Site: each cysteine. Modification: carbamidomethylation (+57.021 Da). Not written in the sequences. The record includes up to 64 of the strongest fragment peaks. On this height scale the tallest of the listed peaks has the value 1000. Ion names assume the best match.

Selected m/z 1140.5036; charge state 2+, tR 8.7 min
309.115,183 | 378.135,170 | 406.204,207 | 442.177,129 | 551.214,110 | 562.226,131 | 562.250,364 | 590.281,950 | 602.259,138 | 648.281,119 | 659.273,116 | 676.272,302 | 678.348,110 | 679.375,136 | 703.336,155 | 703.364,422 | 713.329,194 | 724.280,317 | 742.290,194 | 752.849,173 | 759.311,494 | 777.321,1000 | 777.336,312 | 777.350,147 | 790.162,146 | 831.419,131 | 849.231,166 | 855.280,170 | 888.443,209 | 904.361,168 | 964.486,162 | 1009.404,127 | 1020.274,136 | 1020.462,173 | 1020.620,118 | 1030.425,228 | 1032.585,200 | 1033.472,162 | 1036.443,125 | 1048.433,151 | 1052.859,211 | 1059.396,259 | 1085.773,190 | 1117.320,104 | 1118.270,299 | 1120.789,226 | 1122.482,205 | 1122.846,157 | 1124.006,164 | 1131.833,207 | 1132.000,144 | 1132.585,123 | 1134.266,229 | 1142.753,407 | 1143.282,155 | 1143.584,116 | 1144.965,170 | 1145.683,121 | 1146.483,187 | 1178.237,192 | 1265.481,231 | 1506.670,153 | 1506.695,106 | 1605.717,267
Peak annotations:
* 406.204 = y4
* 590.281 = y6
* 703.364 = y7
* 759.311 = b8-18
* 777.336 = b8
* 831.419 = y8
* 888.443 = y9
* 1030.425 = b11-18
* 1048.433 = b11
* 1132.000 = precursor-17^2+
Peptide: SQSQSSATPSSESQGQLPSSSGR
Reliability: 90%
Lower-ranked matches: none
Theoretical neutral mass: 2279.0262 Da; Precursor mass error: -14.7 ppm; Cleavages seen: 7 of 22; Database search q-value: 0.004; Order not fixed by the main ion series: S1-T8, P9-S11, E12-Q14, P18-S19, S20-R23

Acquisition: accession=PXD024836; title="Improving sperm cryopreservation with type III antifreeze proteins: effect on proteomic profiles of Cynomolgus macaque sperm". Recorded for this sample: organism: Macaca fascicularis; material: sperm. Digestion protease: trypsin. Instrument | timsTOF Pro.